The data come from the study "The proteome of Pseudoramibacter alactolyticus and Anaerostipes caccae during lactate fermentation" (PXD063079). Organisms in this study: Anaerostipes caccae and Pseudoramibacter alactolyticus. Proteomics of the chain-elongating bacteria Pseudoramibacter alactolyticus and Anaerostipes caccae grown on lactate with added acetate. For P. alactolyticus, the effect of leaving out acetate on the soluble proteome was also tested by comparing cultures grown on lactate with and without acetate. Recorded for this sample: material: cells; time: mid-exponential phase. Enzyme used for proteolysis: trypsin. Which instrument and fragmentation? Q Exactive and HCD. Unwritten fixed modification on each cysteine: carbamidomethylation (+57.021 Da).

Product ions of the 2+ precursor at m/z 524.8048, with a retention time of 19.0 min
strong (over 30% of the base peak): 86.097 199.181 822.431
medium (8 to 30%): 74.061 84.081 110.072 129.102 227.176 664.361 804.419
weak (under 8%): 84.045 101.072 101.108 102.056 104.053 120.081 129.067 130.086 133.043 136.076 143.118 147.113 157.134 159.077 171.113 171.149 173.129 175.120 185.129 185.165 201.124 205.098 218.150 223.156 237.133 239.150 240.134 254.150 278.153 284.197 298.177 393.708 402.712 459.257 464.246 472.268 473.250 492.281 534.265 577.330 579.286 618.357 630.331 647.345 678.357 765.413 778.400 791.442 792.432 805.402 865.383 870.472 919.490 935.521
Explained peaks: 175.120 y1 +R | 577.330 y5 | 664.361 y6 +S | 765.413 y7 +T | 822.431 y8 +G | 935.521 y9 +I | 227.176 b2 +LI | 284.197 b3 +G | 472.268 b5 +TS | 647.345 y6-NH3 | 804.419 y8-H2O | 805.402 y8-NH3 | 402.712 y8-H2O++ | 459.257 y9-H2O++ | 199.181 a2 | 143.118 IG-CO internal | 159.077 GT internal | 171.113 IG internal | 74.061 immonium T | 86.097 immonium L/I
Call: LIGTSSTTIR
Chance of being right: 99%
Lower-ranked matches: none found
Modified residues: none; Explained intensity: 65%; Cleavages seen: 6 of 9; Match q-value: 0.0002; Neutral mass: 1047.595 Da